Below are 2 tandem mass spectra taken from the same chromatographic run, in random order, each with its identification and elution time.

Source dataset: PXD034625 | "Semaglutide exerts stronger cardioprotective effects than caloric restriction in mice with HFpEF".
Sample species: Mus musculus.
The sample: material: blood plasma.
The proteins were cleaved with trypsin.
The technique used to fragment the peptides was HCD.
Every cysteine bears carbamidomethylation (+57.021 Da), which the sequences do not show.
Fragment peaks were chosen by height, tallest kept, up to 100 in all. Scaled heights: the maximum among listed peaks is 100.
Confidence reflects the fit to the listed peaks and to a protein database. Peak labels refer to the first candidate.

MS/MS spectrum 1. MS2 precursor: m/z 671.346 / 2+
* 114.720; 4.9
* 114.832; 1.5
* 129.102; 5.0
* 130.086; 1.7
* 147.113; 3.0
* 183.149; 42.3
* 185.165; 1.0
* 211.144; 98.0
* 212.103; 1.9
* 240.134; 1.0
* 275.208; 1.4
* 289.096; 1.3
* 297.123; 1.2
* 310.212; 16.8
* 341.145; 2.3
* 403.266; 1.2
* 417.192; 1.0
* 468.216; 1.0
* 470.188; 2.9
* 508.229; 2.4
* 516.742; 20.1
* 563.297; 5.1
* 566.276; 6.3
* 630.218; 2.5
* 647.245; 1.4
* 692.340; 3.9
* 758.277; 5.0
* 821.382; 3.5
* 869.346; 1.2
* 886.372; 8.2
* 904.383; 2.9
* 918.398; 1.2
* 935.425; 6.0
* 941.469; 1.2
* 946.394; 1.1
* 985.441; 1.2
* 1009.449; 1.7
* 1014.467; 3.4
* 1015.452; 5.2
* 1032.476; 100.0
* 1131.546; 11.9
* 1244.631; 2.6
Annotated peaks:
- 147.113: y1 +K
- 275.208: y2 +K
- 403.266: y3 +Q
- 563.297: y4 +C
- 692.340: y5 +E
- 821.382: y6 +E
- 935.425: y7 +N
- 468.216: y7++
- 1032.476: y8 +P
- 516.742: y8++
- 1131.546: y9 +V
- 566.276: y9++
- 1244.631: y10 +L
- 211.144: b2 +PL
- 310.212: b3 +V
- 129.102: y1-H2O
- 130.086: y1-NH3
- 918.398: y7-NH3
- 1014.467: y8-H2O
- 1015.452: y8-NH3
- 508.229: y8-NH3++
- 183.149: a2
- 212.103: int. PN
- 289.096: int. CQ
- 341.145: int. PNE
- 417.192: int. CQK
- 470.188: int. PNEE
- 630.218: int. PNEEC
- 758.277: int. PNEECQ
Likeliest peptide: PLVPNEECQKK, probability 99%
RT: 24.9 min

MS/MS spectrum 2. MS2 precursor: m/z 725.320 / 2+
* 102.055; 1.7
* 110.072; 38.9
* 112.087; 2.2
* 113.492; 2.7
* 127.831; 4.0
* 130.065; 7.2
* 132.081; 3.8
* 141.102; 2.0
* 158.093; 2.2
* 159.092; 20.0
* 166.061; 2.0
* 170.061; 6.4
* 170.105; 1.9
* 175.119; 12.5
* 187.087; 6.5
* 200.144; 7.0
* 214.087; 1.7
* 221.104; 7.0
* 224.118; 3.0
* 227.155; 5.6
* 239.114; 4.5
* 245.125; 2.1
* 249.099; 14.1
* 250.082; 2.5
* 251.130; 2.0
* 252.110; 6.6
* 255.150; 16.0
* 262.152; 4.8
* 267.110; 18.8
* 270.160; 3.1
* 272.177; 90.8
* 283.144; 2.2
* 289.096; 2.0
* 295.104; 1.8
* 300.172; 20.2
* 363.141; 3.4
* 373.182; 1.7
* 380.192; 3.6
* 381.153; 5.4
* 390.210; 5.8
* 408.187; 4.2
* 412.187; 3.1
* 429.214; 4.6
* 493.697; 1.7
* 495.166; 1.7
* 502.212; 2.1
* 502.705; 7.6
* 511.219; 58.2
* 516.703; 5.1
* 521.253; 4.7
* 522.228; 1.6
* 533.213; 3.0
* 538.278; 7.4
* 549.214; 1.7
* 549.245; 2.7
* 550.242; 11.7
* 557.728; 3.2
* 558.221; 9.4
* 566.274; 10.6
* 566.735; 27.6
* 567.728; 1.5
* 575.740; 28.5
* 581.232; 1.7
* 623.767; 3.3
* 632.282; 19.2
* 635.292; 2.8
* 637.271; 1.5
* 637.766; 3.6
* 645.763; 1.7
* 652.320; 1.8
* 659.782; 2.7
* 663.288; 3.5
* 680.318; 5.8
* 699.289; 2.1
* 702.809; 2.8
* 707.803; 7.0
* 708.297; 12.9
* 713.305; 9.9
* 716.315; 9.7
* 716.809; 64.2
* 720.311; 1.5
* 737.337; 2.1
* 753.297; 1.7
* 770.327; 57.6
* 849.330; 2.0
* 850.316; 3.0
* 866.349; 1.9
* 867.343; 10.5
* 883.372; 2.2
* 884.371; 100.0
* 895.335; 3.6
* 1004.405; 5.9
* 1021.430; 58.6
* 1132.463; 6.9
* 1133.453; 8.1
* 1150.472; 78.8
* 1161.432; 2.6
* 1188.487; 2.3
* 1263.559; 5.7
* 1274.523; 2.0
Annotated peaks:
- 175.119: y1 +R
- 262.152: y2 +S
- 390.210: y3 +Q
- 550.242: y4 +C
- 713.305: y5 +Y
- 770.327: y6 +G
- 884.371: y7 +N
- 1021.430: y8 +H
- 511.219: y8++
- 1150.472: y9 +E
- 575.740: y9++
- 1263.559: y10 +I
- 632.282: y10++
- 300.172: b2 +WI
- 429.214: b3 +E
- 566.274: b4 +H
- 680.318: b5 +N
- 737.337: b6 +G
- 1188.487: b9 +YCQ
- 158.093: y1-NH3
- 245.125: y2-NH3
- 373.182: y3-NH3
- 533.213: y4-NH3
- 753.297: y6-NH3
- 867.343: y7-NH3
- 1004.405: y8-NH3
- 502.212: y8-H2O++
- 502.705: y8-NH3++
- 1132.463: y9-H2O
- 1133.453: y9-NH3
- 566.735: y9-H2O++
- 623.767: y10-NH3++
- 663.288: b5-NH3
- 720.311: b6-NH3
- 883.372: b7-NH3
- 272.177: a2
- 538.278: a4
- 652.320: a5
- 716.315: prec-H2O++
- 716.809: prec-NH3++
- 239.114: int. EH-CO
- 249.099: int. EH-H2O
- 252.110: int. HN
- 267.110: int. EH
- 289.096: int. CQ
- 363.141: int. EHN-H2O
- 380.192: int. IEH
- 381.153: int. EHN
- 495.166: int. NGYC
- 102.055: immonium E
- 110.072: immonium H
- 112.087: immonium R-NH3
- 159.092: immonium W
Likeliest peptide: WIEHNGYCQSR, probability 99%
RT: 13.3 min